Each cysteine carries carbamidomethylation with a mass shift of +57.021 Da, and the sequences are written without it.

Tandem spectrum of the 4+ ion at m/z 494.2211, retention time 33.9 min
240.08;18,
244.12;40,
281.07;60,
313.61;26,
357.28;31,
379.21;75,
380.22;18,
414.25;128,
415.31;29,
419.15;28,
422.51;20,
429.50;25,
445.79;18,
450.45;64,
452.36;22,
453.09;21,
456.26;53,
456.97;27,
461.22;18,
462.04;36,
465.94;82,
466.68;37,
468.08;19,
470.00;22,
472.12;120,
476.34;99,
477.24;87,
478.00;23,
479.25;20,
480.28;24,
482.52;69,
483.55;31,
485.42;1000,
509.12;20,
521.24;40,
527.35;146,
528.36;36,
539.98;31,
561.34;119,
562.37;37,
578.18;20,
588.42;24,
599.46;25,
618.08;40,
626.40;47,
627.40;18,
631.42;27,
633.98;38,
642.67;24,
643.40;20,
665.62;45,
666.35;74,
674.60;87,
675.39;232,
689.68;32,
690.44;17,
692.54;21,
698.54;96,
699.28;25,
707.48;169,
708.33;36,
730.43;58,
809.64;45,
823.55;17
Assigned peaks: y2 (244.12), y3 (357.28), y4 (414.25), y5 (561.34), y12 2+ (674.60), b4 (456.26), b5 (527.35), b6 (626.40), b9 2+ (472.12), b13 2+ (707.48), b13-H2O 2+ (698.54), y4 13C (415.31), b5 13C (528.36), y5 13C (562.37), b6 13C (627.40)
Sequence: KVVEAVNSDSDSEFGIPK plus an iron(III) ion in place of three protons (+52.911 Da), site not determined
Confidence in the match: good, 90%
Taxon: Homo sapiens
Observed mass: 1972.855 Da

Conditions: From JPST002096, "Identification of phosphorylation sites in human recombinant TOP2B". The biological source of the sample is Homo sapiens. Recorded for this sample: strain: HEK293 (protein source); material: recombinant deubiquitinated TOP2B protein, gel band; method: nano C18 LC-MS/MS, LTQ-Orbitrap Velos Pro, CID top-10. For digestion, trypsin was used. Which fragmentation method? CID. The fragment scans are low resolution (about ±0.5 m/z).